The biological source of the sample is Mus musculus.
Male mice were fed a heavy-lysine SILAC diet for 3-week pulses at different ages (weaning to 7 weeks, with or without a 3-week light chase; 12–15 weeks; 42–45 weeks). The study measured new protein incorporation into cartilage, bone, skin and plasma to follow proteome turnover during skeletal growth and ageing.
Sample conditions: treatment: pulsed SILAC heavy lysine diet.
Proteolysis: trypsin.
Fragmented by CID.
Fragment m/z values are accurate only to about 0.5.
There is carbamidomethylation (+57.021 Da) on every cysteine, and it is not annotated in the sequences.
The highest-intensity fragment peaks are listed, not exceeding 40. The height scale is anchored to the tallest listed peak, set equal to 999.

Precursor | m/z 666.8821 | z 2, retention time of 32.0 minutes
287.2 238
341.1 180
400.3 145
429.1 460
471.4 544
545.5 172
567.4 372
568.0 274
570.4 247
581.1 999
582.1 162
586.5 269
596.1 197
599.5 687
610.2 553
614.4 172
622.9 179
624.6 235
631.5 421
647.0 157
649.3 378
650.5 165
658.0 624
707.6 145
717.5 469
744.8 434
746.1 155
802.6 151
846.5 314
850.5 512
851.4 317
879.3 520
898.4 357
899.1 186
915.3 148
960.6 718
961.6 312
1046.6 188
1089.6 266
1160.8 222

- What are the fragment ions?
  * 287.2 = y2 +K[+6.0201]K[+6.0201]
* 400.3 = y3 +L
* 471.4 = y4 +A
* 570.4 = y5 +V
* 717.5 = y6 +F
* 846.5 = y7 +E
* 960.6 = y8 +N
* 1089.6 = y9 +E
* 545.5 = y9 2+
* 1160.8 = y10 +A
* 581.1 = y10 2+
* 631.5 = y11 2+ +T
* 1046.6 = b10
* 915.3 = b9-H2O
* 658.0 = prec-H2O 2+
* 961.6 = y8 M+1

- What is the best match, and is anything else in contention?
  ATAENEFVALK[+6.0201]K[+6.0201] (almost certain, 99%)

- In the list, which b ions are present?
  b10.

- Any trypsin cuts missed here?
  No.

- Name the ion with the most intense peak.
  Identity of m/z 581.1: y10 2+ - the last 10 residues (AENEFVALKK), charge 2+.

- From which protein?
  Keratin, type II cuticular Hb1 (Krt81, Q9ERE2), residues 202 to 213; number of other genes with the same peptide: 2.